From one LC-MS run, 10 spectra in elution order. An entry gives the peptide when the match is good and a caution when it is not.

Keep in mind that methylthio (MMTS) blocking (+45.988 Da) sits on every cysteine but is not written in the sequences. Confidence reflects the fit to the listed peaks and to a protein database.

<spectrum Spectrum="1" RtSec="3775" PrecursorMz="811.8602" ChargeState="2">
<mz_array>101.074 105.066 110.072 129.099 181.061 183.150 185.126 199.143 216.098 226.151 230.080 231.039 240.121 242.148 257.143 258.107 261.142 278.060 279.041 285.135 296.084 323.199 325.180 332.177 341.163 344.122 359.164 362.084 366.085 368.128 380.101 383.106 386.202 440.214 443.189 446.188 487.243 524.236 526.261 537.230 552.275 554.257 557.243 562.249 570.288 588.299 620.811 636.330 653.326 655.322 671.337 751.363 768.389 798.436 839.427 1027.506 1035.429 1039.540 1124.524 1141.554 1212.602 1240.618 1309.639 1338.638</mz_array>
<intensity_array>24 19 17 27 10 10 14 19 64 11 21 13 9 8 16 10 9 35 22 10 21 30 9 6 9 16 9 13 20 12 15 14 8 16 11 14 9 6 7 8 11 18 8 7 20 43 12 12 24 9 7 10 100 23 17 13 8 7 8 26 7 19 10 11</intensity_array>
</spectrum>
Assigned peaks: y3 (383.106), y9 (1035.429), b3 (386.202), b5 (588.299), b7 (798.436), b9 (1027.506), b10 (1141.554), b11 (1240.618), b11^2 (620.811), b5-H2O (570.288), b10-NH3 (1124.524), b12-H2O (1309.639), b12-H2O^2 (655.322), int(NDN) (344.122), int(PIND) (440.214), int(NDNV) (443.189), int(PINDN) (554.257), int(PINDNV) (653.326)
Top candidate: KQETTPINDNVSQC, probability 0.99
Elemental formula: C64H107N19O26S2
Mass error: -1.1 ppm
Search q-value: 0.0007
Source protein: Albumin (ALB, P19121)

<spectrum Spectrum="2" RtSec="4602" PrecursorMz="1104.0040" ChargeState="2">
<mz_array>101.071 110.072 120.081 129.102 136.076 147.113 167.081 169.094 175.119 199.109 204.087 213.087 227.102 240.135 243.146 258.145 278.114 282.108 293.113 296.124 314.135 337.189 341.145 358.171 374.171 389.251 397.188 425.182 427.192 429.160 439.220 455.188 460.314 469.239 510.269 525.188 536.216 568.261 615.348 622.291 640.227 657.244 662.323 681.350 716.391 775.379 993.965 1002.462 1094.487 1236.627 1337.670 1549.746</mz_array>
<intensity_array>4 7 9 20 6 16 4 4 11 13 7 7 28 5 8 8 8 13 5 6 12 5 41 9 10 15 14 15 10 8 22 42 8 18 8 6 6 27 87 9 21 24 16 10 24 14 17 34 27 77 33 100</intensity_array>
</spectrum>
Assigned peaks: y1 (147.113), y3 (389.251), y5 (615.348), y6 (716.391), y10 (1236.627), y11 (1337.670), y13 (1549.746), y13^2 (775.379), y17^2 (1002.462), b4 (429.160), b6 (657.244), y1-H2O (129.102), y17-NH3^2 (993.965), b3-H2O (282.108), b5-H2O (525.188), p-H2O^2 (1094.487), int(TP) (199.109), int(PD) (213.087), int(PE) (227.102), int(NK) (243.146), int(SPE-H2O) (296.124), int(SPE) (314.135), int(PEN) (341.145), int(PFE) (374.171), int(PENN) (455.188), int(PENK) (469.239), immonium F (120.081)
Top candidate: DSPENNPDTPFEFTPENKK picked at isotope +1, probability 0.99
Elemental formula: C96H140N24O36
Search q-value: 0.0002
Source protein: NADH dehydrogenase [ubiquinone] flavoprotein 2, mitochondrial (NDUFV2, A0A1D5PI06)

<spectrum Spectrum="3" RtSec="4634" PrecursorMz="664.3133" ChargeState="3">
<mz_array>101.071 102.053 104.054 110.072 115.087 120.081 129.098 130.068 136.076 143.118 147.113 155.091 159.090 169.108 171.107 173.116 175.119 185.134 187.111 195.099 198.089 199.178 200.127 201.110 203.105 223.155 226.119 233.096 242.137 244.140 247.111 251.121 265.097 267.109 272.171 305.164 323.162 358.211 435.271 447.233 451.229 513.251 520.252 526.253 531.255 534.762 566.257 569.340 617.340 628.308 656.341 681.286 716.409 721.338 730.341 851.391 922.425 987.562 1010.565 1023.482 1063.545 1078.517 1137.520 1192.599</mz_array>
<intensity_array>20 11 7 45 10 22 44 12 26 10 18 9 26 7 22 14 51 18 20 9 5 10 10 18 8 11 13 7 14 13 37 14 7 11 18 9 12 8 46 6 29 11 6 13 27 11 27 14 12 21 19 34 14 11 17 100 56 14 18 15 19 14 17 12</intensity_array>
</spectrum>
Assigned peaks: y1 (175.119), y3 (451.229), y3^2 (226.119), y4 (566.257), y5 (681.286), y7 (851.391), y8 (922.425), y9 (1023.482), y10 (1137.520), y13^2 (730.341), b4 (531.255), b5 (628.308), b9^2 (534.762), y13-H2O^2 (721.338), b4-H2O (513.251), b9-NH3^2 (526.253), immonium Q (101.071), immonium F (120.081), immonium W (159.090)
Top candidate: KWESPPQNTAGLDDFER picked at isotope +1, probability 0.99
Elemental formula: C87H128N24O30
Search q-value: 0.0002
Source protein: cAMP-dependent protein kinase (PRKACB, R4GIN8)

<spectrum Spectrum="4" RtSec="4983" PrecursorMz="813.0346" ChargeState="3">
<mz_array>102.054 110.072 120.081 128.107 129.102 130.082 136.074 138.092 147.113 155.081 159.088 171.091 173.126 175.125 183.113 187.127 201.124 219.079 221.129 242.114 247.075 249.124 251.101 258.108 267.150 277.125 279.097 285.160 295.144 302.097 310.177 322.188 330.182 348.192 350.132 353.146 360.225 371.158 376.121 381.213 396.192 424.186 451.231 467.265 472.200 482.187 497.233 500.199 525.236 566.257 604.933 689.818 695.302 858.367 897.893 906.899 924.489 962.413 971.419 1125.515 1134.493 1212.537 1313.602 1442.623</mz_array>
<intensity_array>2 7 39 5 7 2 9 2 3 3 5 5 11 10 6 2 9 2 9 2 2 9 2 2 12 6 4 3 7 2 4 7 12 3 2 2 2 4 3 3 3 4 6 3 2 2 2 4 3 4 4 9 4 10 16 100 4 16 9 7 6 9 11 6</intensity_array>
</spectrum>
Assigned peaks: y2 (322.188), y3 (451.231), y4 (566.257), y5 (695.302), y9 (1125.515), y11 (1313.602), y15^2 (858.367), y16^2 (906.899), y17^2 (971.419), b2 (201.124), b3 (348.192), y16-H2O^2 (897.893), y17-H2O^2 (962.413), b2-H2O (183.113), b3-H2O (330.182), a2 (173.126), int(PG) (155.081), int(TF-CO) (221.129), int(PGS) (242.114), int(TF) (249.124), int(FF-CO) (267.150), int(FF) (295.144), int(EPGS) (371.158), int(TFF) (396.192), int(FFE) (424.186), int(PGSEE) (500.199), int(TFFE) (525.236), immonium E (102.054), immonium F (120.081)
Top candidate: VTFFEPGSEETSTSNKEDEFR picked at isotope +1, probability 0.99
Elemental formula: C105H154N26O41
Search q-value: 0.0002

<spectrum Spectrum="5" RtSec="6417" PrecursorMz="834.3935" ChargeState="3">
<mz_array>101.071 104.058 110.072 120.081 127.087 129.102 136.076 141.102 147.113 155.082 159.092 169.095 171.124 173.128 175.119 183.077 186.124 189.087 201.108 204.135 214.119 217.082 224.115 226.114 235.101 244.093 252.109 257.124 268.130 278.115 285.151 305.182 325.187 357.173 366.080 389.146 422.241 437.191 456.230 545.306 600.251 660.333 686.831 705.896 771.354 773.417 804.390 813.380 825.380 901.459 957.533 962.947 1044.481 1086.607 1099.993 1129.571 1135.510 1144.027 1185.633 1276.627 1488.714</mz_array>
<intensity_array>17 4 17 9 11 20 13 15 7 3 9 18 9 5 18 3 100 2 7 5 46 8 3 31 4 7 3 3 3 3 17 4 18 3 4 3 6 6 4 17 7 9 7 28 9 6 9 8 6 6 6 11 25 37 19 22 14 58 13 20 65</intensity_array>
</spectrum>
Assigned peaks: y1 (175.119), y4 (545.306), y5 (660.333), y6 (773.417), y7 (901.459), y9 (1129.571), y10 (1276.627), y12 (1488.714), y13^2 (813.380), y16^2 (962.947), y17^2 (1044.481), y19^2 (1144.027), b2 (214.119), b3 (285.151), y13-H2O^2 (804.390), y18-NH3^2 (1099.993), y19-NH3^2 (1135.510), b3-NH3 (268.130), a2 (186.124), int(NH-CO) (224.115), int(DQ) (244.093), int(NH) (252.109), int(YN) (278.115), int(QID) (357.173), int(NANH) (437.191), immonium Q (101.071), immonium H (110.072), immonium F (120.081), immonium Y (136.076)
Top candidate: NVAQYNANHPDFPMQIDQLER picked at isotope +1, probability 0.99
Elemental formula: C108H162N32O35S
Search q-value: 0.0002
Source protein: Dynein heavy chain, cytosolic (DYNC1H1, F1NKL4)

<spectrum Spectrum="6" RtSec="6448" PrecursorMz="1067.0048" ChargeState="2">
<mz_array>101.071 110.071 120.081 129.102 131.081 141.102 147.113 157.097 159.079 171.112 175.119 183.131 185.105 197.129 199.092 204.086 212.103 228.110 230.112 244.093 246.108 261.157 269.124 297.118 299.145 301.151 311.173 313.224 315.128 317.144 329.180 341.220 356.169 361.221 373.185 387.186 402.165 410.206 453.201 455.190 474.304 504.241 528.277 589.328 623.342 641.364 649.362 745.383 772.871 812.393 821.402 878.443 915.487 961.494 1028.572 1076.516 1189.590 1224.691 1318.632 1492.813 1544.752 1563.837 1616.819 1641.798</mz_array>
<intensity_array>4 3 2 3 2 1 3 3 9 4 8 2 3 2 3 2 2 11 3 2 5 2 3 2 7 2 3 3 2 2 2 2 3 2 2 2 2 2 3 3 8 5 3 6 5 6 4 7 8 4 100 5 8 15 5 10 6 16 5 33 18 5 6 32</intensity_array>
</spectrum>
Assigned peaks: y1 (175.119), y3 (361.221), y4 (474.304), y5 (589.328), y9 (961.494), y10 (1076.516), y11 (1189.590), y12 (1318.632), y14 (1544.752), y14^2 (772.871), y15 (1641.798), y15^2 (821.402), b2 (159.079), b3 (246.108), b4 (317.144), y15-H2O^2 (812.393), a2 (131.081), int(GL) (171.112), int(ASA-H2O) (212.103), int(ASA) (230.112), int(PPEE) (453.201)
Top candidate: SASASSPPEELDSGLDDLSVR picked at isotope +1, probability 0.99
Elemental formula: C87H142N24O38
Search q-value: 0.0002
Source protein: PALM2-AKAP2 fusion (PALM2AKAP2, A0A8V0XZE8)

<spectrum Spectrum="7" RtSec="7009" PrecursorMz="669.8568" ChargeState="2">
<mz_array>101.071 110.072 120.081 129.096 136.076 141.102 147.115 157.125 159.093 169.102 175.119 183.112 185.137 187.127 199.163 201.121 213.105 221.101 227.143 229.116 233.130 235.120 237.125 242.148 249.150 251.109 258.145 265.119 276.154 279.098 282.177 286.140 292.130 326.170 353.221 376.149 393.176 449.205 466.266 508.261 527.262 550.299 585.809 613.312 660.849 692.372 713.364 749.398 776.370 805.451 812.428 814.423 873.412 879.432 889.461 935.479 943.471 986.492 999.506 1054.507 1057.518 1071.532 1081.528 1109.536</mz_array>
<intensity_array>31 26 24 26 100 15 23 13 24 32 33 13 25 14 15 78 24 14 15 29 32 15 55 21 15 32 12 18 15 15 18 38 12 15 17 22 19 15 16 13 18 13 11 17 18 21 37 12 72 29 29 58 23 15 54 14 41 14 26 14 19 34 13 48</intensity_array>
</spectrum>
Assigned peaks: y1 (147.115), y2 (276.154), y7 (873.412), y8 (986.492), y9 (1057.518), y10^2 (585.809), b3 (282.177), b4 (353.221), y2-H2O (258.145), a2 (141.102), p-H2O^2 (660.849), immonium H (110.072), immonium F (120.081)
Top candidate: PALAIFHTPDEK, probability 0.50

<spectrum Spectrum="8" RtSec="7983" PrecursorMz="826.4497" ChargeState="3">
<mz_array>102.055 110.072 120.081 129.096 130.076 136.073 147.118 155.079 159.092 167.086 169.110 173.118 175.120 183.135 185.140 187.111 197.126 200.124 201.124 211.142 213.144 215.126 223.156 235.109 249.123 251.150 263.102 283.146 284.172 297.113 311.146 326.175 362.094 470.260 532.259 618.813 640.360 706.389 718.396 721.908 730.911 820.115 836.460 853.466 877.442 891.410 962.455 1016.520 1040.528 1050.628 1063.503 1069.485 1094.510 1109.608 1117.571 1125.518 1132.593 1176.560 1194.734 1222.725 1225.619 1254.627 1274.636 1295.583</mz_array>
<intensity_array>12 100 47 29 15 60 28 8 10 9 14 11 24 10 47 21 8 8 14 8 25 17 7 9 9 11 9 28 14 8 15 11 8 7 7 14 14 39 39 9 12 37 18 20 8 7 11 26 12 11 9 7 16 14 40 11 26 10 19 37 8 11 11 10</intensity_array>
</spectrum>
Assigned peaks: y1 (175.120), y6 (706.389), y7 (853.466), y8 (1016.520), y9 (1117.571), y10 (1254.627), y18^2 (1040.528), y20^2 (1132.593), b12 (1222.725), b14^2 (730.911), y10-H2O^2 (618.813), b14-H2O^2 (721.908), p-H2O^3 (820.115), int(LS) (201.124), int(LH-CO) (223.156), int(SF) (235.109), int(LH) (251.150), immonium E (102.055), immonium H (110.072), immonium F (120.081), immonium Y (136.073)
Top candidate: VLALGARPETTLHTYFPSFLSR picked at isotope +1, probability 0.90
Elemental formula: C115H178N30O31
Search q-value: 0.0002
Source protein: Transmembrane protein 214 (TMEM214, A0A8V0XVN2)

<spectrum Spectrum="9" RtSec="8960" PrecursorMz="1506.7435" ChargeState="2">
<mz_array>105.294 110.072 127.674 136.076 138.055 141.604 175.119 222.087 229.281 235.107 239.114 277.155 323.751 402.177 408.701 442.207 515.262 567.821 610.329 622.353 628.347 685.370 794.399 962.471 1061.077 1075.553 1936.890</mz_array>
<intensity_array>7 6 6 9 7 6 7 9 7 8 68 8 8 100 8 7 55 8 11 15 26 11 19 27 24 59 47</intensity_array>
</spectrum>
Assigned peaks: y5 (622.353), y7 (794.399), b2 (239.114), b3 (402.177), b4 (515.262), b5 (628.347), b6 (685.370), b8 (962.471), b9 (1075.553), b5-H2O (610.329), int(YA) (235.107), int(YI) (277.155), immonium H (110.072), immonium Y (136.076)
Top candidate: THYIIGYNLPSYEYLYNLGDQYALK picked at isotope +1, probability 0.85
Elemental formula: C143H203N31O41
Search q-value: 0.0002

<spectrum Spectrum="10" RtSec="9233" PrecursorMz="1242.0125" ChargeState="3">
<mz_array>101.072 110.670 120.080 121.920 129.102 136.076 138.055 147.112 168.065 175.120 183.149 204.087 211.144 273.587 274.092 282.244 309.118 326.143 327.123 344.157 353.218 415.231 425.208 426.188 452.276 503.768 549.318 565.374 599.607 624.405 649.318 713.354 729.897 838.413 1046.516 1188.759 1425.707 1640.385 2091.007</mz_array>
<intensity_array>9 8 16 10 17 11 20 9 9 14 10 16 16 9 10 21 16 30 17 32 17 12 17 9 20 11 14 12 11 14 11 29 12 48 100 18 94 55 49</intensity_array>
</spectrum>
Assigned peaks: y1 (175.120), y8 (838.413), y13 (1425.707), y13^2 (713.354), y19^2 (1046.516), y31^2 (1640.385), b3 (344.157), b3-H2O (326.143), b3-NH3 (327.123), b4-H2O (425.208), a1 (101.072), int(PL-CO) (183.149), int(PL) (211.144), int(PLAA) (353.218), immonium Y (136.076)
Top candidate: QSQVPLAAVIKPLATLPPEETLPYLVDHGESGPVR picked at isotope +2, probability 0.60

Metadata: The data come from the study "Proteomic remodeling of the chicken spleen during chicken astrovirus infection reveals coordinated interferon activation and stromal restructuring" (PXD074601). The sample material stems from Gallus gallus. Conditions of this sample: strain: specific-pathogen-free White Leghorn; material: spleen; time: 4 days post-infection. Digestion enzyme: trypsin. Acquisition was done on Q Exactive.